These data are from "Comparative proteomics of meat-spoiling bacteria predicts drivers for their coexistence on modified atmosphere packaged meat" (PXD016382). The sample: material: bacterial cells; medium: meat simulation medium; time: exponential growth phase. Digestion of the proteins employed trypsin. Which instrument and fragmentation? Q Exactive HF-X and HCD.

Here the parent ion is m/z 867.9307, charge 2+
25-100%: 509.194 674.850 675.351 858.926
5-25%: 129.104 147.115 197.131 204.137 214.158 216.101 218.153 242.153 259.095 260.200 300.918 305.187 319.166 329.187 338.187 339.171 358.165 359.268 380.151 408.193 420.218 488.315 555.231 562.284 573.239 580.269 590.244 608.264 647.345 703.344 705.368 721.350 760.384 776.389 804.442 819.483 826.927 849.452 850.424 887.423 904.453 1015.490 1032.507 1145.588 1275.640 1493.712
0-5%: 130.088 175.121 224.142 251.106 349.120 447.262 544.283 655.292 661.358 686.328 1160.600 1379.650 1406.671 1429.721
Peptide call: QINSM[Oxidation]LQQEGGIDSAK [99%]
Modified residues: oxidation on M5 | Chemical formula: C70H119N21O28S | Theoretical neutral mass: 1733.8254 Da | Error: +12.3 ppm | Matched intensity: 33% | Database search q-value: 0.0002 | Source protein: Global transcriptional regulator CodY (codY, A0AAW9K762) | Protein positions: 10-25 | Taxon: Carnobacterium maltaromaticum | Stretches of unproven order: Q1-I2, N3-M5, G10-I12
Marked peaks: 858.926 parent-H2O++ | 214.158 a2+ | 647.345 y7+ | 147.115 y1+ | 1145.588 y11+ | 1032.507 y10+ | 904.453 y9+ | 305.187 y3+ | 420.218 y4+ | 129.104 y1-H2O+ | 776.389 y8+ | 1015.490 y10-NH3+ | 573.239 b5-NH3+ | 887.423 y9-NH3+ | 1493.712 y14+ | 242.153 b2+ | 339.171 b3-NH3+ | 218.153 y2+ | 338.187 b3-H2O+ | 686.328 b6-NH3+ | 349.120 internal-NSM[Oxidation] | 130.088 y1-NH3+ | 224.142 b2-H2O+